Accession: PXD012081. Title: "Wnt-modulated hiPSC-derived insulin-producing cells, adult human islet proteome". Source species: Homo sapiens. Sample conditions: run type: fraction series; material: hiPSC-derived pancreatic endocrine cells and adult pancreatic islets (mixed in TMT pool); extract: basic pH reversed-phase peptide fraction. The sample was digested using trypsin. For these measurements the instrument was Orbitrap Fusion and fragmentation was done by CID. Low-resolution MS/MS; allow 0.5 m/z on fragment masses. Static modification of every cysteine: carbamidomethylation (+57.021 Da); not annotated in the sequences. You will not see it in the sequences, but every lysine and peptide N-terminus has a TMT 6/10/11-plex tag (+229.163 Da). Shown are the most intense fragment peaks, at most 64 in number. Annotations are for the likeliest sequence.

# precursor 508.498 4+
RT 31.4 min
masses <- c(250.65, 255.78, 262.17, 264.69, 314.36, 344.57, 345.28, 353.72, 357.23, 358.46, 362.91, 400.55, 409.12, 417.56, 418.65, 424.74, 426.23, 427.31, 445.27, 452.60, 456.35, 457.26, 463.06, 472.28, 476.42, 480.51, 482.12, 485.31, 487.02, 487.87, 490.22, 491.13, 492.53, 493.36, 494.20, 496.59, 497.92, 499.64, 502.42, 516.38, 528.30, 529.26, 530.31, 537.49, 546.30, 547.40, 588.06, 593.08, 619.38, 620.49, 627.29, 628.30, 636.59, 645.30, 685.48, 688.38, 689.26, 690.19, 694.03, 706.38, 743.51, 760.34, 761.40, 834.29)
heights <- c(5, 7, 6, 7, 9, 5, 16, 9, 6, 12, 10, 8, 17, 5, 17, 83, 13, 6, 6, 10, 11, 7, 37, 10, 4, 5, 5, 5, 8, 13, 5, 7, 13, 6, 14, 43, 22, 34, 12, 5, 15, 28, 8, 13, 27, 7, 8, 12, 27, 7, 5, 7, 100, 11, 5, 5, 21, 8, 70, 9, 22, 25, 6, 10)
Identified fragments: 516.38 y4, 537.49 y8++, 636.59 y10++ +PT, 424.74 y10+++, 694.03 y11++ +D, 463.06 y11+++, 743.51 y12++ +V, 445.27 b2 +QS, 546.30 b3 +T, 645.30 b4 +V, 760.34 b5 +D, 619.38 b9-H2O++, 547.40 b3 M+1, 761.40 b5 M+1
Peptide: QSTVDPTHCPYGHFR
P(correct): 0.99
Other possibilities: none close
Formula: C86[13C]4H132N25[15N]O26S
Monoisotopic mass: 2029.9631 Da
Intensity explained: 45%
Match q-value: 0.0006
From protein: Protein O-mannose kinase (POMK, Q9H5K3)
Residues: 47-61
Taxon: Homo sapiens
Precursor neutral mass: 2029.963 Da
Order not shown by the fragments: Q1-S2, P6-T7, H8-Y11, G12-R15